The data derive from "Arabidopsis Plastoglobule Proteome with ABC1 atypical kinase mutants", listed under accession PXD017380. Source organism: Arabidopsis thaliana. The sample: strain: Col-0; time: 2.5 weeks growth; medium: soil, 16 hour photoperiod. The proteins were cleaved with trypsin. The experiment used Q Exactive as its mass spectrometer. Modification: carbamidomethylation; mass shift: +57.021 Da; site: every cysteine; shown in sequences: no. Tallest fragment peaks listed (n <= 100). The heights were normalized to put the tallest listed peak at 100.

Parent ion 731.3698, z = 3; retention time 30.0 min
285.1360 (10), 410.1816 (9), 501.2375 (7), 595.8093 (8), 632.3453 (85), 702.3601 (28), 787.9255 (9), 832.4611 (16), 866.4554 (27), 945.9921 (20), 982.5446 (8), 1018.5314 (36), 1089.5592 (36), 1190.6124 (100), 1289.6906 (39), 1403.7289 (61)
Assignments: {"595.8093": "y11++", "632.3453": "y5", "702.3601": "y13++", "832.4611": "y7", "866.4554": "y17++", "1018.5314": "y9", "1089.5592": "y10", "1190.6124": "y11", "1289.6906": "y12", "1403.7289": "y13"}
ID: SSQSASAAVNVTADASIPKEMK (prob. 90%)
PTMs: none
Monoisotopic mass: 2191.0791 Da
Precursor mass error: +3.9 ppm
Explained intensity: 87%
Backbone bonds with an ion: 8 of 21
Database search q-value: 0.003
Species: Arabidopsis thaliana
Observed mass: 2191.088 Da
Specificity: one end was not made by the enzyme